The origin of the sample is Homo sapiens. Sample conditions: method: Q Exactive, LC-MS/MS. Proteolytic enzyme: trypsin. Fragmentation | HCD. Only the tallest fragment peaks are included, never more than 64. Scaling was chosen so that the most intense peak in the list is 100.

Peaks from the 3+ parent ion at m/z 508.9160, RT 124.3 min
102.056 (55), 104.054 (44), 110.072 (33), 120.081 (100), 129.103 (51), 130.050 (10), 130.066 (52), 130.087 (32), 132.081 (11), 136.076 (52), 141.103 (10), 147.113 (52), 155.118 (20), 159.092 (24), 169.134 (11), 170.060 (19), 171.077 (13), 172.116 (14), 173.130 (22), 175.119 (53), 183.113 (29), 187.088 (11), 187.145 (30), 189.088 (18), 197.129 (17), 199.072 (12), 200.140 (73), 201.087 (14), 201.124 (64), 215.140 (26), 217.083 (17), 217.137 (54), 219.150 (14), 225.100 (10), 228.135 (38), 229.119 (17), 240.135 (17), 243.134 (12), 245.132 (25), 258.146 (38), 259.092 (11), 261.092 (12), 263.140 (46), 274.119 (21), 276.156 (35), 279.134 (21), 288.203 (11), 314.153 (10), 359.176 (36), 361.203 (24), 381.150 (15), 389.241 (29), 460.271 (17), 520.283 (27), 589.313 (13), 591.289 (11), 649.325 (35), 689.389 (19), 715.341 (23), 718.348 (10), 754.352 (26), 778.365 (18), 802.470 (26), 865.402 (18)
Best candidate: NLMLSTSEEMIEK (99%)
Formula: C63H109N15O24S2 | Calculated mass: 1523.7211 Da | Intensity explained: 34% | Backbone bonds with an ion: 9 of 12 | Protein: APOBEC1 complementation factor (A1CF, Q9NQ94) | Location: 237-249 | Order taken from the database: N1-L2, L4-T6
Marked peaks:
200.140: a2
102.056: imm E
147.113: y1
129.103: y1-18
104.054: imm M
258.146: y2-18
228.135: b2
359.176: b3
276.156: y2
649.325: y5
130.087: y1-17
389.241: y3
520.283: y4
865.402: y7
778.365: y6